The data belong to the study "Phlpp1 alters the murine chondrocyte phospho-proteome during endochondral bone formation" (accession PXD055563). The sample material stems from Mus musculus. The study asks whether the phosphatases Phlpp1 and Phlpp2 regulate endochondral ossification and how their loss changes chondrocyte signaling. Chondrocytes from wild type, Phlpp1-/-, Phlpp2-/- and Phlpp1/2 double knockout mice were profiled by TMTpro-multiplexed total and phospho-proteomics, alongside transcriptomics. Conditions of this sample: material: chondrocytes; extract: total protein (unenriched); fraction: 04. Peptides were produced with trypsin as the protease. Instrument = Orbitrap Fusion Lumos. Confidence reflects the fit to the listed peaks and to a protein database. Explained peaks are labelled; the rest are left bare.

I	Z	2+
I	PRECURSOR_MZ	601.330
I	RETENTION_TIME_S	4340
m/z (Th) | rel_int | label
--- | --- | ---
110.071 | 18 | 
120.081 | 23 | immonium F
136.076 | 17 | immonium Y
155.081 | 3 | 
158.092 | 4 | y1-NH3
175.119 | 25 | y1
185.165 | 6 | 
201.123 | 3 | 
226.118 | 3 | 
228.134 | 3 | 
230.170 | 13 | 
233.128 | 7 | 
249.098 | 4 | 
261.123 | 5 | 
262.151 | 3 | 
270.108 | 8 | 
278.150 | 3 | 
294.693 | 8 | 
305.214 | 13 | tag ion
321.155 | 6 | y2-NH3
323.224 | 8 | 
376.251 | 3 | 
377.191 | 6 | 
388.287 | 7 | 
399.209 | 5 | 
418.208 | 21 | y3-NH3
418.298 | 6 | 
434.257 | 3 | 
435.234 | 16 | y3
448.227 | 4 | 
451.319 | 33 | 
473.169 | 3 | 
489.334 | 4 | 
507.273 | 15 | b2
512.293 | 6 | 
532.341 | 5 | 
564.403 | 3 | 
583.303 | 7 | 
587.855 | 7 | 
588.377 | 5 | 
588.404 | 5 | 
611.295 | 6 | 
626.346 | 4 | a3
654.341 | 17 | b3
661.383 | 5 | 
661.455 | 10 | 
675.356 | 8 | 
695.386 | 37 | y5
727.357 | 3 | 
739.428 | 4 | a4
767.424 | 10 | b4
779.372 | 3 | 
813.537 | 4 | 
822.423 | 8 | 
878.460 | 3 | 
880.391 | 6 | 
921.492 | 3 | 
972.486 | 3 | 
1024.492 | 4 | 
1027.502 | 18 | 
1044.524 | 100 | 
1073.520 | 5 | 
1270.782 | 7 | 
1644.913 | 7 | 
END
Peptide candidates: {"(+304.21)-SDFIPYR": 0.90}
Formula: C50[13C]7H85N11[15N]2O15
Backbone bonds with an ion: 4 of 6
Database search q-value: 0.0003
Protein: Kinesin-like protein KIF1C (Kif1c, O35071)
Location: 295-301
Protein's organism: Mus musculus
Observed mass: 1200.645 Da
Residues the ladder does not order: S1-D2, P5-Y6